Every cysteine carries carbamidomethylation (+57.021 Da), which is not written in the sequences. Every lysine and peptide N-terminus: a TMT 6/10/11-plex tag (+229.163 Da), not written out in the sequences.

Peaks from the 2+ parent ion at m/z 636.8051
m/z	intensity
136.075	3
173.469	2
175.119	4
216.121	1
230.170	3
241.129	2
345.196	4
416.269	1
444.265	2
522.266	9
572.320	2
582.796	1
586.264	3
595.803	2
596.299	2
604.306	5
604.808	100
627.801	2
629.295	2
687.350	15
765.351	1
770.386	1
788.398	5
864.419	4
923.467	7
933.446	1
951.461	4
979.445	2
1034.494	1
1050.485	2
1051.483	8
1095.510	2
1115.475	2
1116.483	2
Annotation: 175.119 [y1 +R], 586.264 [y4 +TYM[Oxidation]], 345.196 [b1 +D], 444.265 [b2 +V], 572.320 [b3 +Q], 687.350 [b4 +D], 788.398 [b5 +T], 951.461 [b6 +Y], 522.266 [y4-CH4SO], 765.351 [y6-CH4SO], 864.419 [y7-CH4SO], 770.386 [b5-H2O], 933.446 [b6-H2O], 1034.494 [b7-CH4SO], 416.269 [a2], 923.467 [a6], 604.808 [precursor-CH4SO²⁺], 627.801 [precursor-H2O²⁺], 136.075 [Imm-Y], 230.170 [tag ion]
Candidate sequences:
1. DVQDTYM[Oxidation]R | 99%
PTMs: oxidation on M7
Molecular formula: C50[13C]4H86N13[15N]O19S
Calculated monoisotopic mass: 1271.6019 Da
Precursor mass error: -4.9 ppm
Cleavages seen: 7 of 7
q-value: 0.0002
Protein: Hsp90 chaperone protein kinase-targeting subunit (CTHT_0026190, G0S6B8)
Protein positions: 344-351
Protein's organism: Chaetomium thermophilum
Measured neutral mass: 1271.596 Da
Residues the ladder does not order: none

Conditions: Sampled organism(s): Thermochaetoides thermophila. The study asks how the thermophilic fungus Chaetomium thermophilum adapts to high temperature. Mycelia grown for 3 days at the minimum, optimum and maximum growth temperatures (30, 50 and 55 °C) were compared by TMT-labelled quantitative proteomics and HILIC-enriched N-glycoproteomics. Recorded for this sample: strain: CGMCC 3.17990; material: mycelium; medium: CCM medium; time: 3 days growth; temperature: 30, 50 and 55 °C mixed in one TMT set; fraction: 3. Digestion was done with trypsin. Fragmentation by HCD; spectra measured on Q Exactive Plus.